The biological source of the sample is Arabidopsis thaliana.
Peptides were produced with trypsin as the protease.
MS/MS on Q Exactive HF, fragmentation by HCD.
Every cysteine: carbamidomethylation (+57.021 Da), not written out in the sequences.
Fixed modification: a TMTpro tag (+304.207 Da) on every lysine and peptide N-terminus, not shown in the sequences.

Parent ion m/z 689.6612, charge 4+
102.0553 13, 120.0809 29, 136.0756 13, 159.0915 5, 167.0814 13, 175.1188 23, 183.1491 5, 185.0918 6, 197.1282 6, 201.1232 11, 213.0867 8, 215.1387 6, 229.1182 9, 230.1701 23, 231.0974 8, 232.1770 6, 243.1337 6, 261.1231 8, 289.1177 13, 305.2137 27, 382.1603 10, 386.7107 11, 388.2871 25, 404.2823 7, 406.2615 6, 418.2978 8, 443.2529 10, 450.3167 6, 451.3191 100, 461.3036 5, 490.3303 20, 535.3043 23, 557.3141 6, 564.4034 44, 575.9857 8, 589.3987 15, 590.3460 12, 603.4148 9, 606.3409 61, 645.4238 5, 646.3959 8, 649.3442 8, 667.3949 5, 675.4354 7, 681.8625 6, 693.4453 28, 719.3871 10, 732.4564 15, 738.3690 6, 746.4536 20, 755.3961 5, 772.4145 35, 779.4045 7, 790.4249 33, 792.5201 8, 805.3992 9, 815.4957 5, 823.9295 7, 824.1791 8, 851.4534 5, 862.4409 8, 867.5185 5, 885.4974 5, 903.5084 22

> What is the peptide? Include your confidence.
TEAPSLVGKLETEVEIK (near certain, 99%)

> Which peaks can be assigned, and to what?
y1+: 451.3191
b3+: 606.3409
y2+: 564.4034
b5-H2O+: 772.4145
b5+: 790.4249
y3+: 693.4453
whole tag: 305.2137
b2+: 535.3043
b6+: 903.5084
int GK: 490.3303
b9++: 746.4536
int GKLE: 732.4564
int VGK: 589.3987
int PS-H2O: 167.0814
imm(E): 102.0553
int SL: 201.1232
int GKL: 603.4148
int EV: 229.1182
y4+: 792.5201
int ET: 231.0974
int ET-H2O: 213.0867
y3-H2O+: 675.4354
int PS: 185.0918
b1+: 406.2615
int LE: 243.1337
int LE-CO: 215.1387
b11++: 867.5185
b6-H2O+: 885.4974